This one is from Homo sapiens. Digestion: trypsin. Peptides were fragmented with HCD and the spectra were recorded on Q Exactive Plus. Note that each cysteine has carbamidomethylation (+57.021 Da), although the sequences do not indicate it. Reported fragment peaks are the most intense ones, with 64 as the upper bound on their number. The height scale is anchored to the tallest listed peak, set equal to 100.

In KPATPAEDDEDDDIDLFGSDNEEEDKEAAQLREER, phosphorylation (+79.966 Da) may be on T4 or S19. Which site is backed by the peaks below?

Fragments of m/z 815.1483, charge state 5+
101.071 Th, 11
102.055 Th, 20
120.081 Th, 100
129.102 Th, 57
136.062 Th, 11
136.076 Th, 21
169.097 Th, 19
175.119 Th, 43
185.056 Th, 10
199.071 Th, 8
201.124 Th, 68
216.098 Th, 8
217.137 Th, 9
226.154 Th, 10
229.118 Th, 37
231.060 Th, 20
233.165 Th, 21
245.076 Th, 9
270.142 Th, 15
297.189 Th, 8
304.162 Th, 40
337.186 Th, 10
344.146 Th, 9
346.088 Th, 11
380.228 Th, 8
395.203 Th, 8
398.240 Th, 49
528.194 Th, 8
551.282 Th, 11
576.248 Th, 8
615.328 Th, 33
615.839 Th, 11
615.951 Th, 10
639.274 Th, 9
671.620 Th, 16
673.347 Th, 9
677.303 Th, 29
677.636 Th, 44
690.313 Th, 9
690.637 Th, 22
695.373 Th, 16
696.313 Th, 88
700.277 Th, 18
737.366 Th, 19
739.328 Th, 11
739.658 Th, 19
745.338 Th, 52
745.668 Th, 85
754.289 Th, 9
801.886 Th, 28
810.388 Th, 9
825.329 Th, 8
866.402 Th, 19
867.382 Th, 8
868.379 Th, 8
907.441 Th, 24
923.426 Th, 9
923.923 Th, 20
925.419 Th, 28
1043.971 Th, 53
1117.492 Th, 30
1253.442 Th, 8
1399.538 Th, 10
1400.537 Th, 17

Modification site S19, peptide KPATPAEDDEDDDIDLFGS[Phospho]DNEEEDKEAAQLREER. Localization to S19 is in line with b4 at 398.240, b13(2+) at 700.277 and b9 at 925.419; localization to T4 is not.

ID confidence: 99%
Peaks accounted for: 101.071 (immonium Q), 102.055 (immonium E), 120.081 (immonium F), 175.119 (y1), 226.154 (b2), 270.142 (internal PAT), 297.189 (b3), 304.162 (y2), 344.146 (internal DDI), 346.088 (internal DDD), 380.228 (b4-H2O), 398.240 (b4), 551.282 (y9(2+)), 576.248 (b11-H2O(2+)), 615.328 (y10(2+)), 615.951 (y15(3+)), 695.373 (b7), 700.277 (b13(2+)), 737.366 (y12(2+)), 801.886 (y13(2+)), 810.388 (b8), 866.402 (y14(2+)), 923.426 (y15(2+)), 923.923 (y15(2+) isotope), 925.419 (b9), 1043.971 (y18-H3PO4(2+)), 1117.492 (y19-H3PO4(2+)), 1399.538 (b13)